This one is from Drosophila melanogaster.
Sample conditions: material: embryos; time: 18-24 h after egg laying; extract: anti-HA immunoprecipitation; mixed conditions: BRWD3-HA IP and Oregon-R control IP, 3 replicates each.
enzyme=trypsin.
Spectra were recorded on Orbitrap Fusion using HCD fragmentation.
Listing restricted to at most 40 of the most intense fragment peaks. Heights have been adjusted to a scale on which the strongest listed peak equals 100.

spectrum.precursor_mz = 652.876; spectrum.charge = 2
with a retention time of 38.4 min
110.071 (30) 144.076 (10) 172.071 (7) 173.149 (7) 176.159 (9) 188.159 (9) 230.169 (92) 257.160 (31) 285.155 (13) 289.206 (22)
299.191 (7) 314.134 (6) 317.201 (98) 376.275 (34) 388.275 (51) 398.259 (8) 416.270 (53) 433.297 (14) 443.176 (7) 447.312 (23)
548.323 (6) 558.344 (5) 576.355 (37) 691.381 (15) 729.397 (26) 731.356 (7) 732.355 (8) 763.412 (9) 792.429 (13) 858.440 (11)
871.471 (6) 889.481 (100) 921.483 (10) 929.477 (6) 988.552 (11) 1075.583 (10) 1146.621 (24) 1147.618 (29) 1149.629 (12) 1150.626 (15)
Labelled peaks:
| m/z | ion |
|---|---|
| 376.275 | y1 |
| 447.312 | y2 |
| 576.355 | y3 |
| 691.381 | y4 |
| 792.429 | y5 |
| 889.481 | y6 |
| 988.552 | y7 |
| 317.201 | b1 |
| 416.270 | b2 |
| 729.397 | b5 |
| 858.440 | b6 |
| 929.477 | b7 |
| 558.344 | y3-H2O |
| 871.471 | y6-H2O |
| 398.259 | b2-H2O |
| 289.206 | a1 |
| 388.275 | a2 |
| 314.134 | internal-PTD |
| 443.176 | internal-PTDE |
| 230.169 | tag ion |
Likeliest peptide: (tmt)-SVPTDEAK(tmt), 0.99
PTMs: a TMT 6/10/11-plex tag on the N-terminus and a TMT 6/10/11-plex tag on K8
Formula: C51[13C]8H99N11[15N]2O19
Monoisotopic mass: 1303.7389 Da
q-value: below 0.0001
Precursor neutral mass: 1303.737 Da